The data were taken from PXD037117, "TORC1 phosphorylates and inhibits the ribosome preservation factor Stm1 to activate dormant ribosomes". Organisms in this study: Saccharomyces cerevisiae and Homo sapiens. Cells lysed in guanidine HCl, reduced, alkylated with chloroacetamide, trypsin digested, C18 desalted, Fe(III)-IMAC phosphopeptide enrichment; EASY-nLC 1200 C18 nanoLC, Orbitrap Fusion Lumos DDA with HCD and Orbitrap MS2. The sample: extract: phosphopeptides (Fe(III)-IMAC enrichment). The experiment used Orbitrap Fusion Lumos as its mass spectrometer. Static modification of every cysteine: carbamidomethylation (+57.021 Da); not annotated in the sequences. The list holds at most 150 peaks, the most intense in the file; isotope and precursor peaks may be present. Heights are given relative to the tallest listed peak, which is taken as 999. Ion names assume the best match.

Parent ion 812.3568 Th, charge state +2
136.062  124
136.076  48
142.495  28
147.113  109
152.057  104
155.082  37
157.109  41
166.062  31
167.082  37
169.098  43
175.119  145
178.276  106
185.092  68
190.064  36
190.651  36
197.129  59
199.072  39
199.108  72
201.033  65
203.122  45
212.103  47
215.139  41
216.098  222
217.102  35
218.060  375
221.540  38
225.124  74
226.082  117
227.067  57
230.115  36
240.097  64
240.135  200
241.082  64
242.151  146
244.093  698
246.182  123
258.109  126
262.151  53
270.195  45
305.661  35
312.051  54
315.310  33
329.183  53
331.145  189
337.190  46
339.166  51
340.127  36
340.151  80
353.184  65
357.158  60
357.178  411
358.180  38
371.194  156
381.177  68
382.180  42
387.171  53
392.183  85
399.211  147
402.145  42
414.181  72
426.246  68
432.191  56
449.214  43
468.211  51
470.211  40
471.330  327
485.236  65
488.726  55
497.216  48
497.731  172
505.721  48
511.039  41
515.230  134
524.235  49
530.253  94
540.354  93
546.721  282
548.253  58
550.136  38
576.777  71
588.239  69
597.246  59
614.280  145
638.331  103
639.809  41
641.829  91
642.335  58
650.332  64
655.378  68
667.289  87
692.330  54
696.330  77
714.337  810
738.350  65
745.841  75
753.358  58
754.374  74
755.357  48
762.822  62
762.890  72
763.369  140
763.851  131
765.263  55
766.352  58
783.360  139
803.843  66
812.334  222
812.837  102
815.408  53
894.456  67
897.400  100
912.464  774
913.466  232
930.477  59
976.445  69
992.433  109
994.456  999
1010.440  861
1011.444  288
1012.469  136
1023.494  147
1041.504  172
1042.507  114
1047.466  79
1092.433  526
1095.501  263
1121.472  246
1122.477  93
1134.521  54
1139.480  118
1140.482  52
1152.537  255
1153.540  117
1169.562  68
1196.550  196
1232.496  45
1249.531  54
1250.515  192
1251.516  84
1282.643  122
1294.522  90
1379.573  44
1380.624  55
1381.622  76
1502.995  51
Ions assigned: 147.113 is y1, 216.098 is a2, 217.102 is a2 M+1, 226.082 is b2-H2O, 227.067 is b2-NH3, 230.115 is int QE-CO, 240.097 is int QE-H2O, 242.151 is int LQ, 244.093 is b2, 246.182 is y2, 258.109 is int QE, 329.183 is a3, 339.166 is b3-H2O, 340.151 is b3-NH3, 353.184 is int ELQ-H2O, 357.178 is b3, 358.180 is b3 M+1, 371.194 is int ELQ, 468.211 is b4-NH3, 471.330 is y4, 485.236 is b4, 505.721 is y8^2+, 540.354 is y5-H3PO4, 614.280 is b5, 638.331 is y5, 641.829 is y11-H3PO4^2+, 642.335 is y11-H3PO4^2+ M+1, 655.378 is y6-H3PO4, 753.358 is y6, 763.369 is parent-H3PO4^2+, 765.263 is int PCDS[Phospho]PK, 803.843 is parent-NH3^2+, 815.408 is y7-H3PO4, 912.464 is y8-H3PO4, 913.466 is y8-H3PO4 M+1, 992.433 is y8-H2O, 1010.440 is y8, 1011.444 is y8 M+1, 1041.504 is y9-H3PO4, 1042.507 is y9-H3PO4 M+1, 1121.472 is y9-H2O, 1122.477 is y9-H2O M+1, 1139.480 is y9, 1140.482 is y9 M+1, 1169.562 is y10-H3PO4, 1249.531 is y10-H2O, 1250.515 is y10-NH3, 1251.516 is y10-NH3 M+1, 1282.643 is y11-H3PO4, 1380.624 is y11, 1381.622 is y11 M+1
Peptide matches:
1. NELQEPCDS[Phospho]PKVK - 99%
Mods: phosphorylation on S9
Chemical formula: C64H107N18O27PS
Theoretical neutral mass: 1622.7011 Da
Mass error: -1.3 ppm
Measured neutral mass: 1622.699 Da